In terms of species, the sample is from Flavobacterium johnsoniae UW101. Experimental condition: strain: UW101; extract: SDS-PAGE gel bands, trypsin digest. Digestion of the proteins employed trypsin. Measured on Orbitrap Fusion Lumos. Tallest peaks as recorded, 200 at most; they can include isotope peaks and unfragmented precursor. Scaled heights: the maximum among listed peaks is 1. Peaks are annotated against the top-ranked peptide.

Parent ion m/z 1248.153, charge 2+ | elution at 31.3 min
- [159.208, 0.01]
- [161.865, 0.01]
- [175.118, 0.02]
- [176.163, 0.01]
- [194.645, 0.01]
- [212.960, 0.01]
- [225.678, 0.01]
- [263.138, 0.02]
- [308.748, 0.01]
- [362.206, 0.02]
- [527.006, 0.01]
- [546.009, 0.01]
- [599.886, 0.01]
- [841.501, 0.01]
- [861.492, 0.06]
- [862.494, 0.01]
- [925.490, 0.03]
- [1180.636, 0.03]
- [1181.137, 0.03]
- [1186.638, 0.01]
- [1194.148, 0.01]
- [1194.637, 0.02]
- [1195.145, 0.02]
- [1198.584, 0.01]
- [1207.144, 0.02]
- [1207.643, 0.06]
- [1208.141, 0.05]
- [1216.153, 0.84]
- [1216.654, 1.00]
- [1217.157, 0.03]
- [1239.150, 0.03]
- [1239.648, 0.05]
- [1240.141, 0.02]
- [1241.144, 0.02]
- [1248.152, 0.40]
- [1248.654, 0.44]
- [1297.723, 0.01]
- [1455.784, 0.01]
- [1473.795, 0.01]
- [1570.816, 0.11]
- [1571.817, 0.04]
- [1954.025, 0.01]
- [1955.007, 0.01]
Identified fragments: {"1216.654": "parent-CH4SO++ isotope", "1216.153": "parent-CH4SO++", "1248.654": "parent++ isotope", "1248.152": "parent++", "1570.816": "b15+", "861.492": "y7-CH4SO+", "1239.648": "parent-NH3++", "1571.817": "b15+ isotope", "1217.157": "parent-CH4SO++ 2nd isotope", "1239.150": "parent-H2O++", "925.490": "y7+", "1240.141": "parent-NH3++ isotope", "263.138": "b2+", "362.206": "b3+", "175.118": "y1+", "862.494": "y7-CH4SO+ isotope", "1297.723": "b12+", "1198.584": "y10+", "1455.784": "b14+"}
Assignment: YVVVPRPNSATISADKM[+15.9949]NVVYR
Chance of being right: 0.90
Elemental formula: C110H179N31O33S | Explained intensity: 89% | Bonds covered: 6 of 21 | From protein: GldM (gldM, A5FIT0) | Stretches of unproven order: Y1-V2, V4-I12, S13-A14, K16-Y21